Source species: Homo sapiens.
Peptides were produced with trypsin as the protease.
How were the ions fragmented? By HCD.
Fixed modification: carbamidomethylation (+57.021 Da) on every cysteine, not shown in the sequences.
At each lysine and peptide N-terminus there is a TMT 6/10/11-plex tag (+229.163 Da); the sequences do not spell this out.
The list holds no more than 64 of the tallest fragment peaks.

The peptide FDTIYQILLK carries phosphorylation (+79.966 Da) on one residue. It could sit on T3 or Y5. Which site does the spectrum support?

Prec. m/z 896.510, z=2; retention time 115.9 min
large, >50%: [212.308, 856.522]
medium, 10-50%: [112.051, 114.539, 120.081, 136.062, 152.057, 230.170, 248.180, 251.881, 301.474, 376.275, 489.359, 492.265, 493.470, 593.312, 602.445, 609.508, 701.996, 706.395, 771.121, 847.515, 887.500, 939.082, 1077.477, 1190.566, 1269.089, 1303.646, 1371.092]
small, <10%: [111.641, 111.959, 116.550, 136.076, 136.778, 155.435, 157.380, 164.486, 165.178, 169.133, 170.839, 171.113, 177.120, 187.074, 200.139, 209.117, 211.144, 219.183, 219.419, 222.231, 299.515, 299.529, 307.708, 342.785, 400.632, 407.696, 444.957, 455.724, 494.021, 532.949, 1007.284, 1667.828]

It sits on Y5: FDTIY[Phospho]QILLK. Y5 fits b3 at 593.312 and b4 at 706.395; the alternative, T3, fails to.

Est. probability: 99%
Ions assigned:
376.28 y1
489.36 y2
602.45 y3
492.27 b2
593.31 b3
706.40 b4
1077.48 b6
1190.57 b7
1303.65 b8
847.52 precursor-H3PO4(2+)
887.50 precursor-H2O(2+)
120.08 F immonium
136.08 Y immonium
230.17 intact tag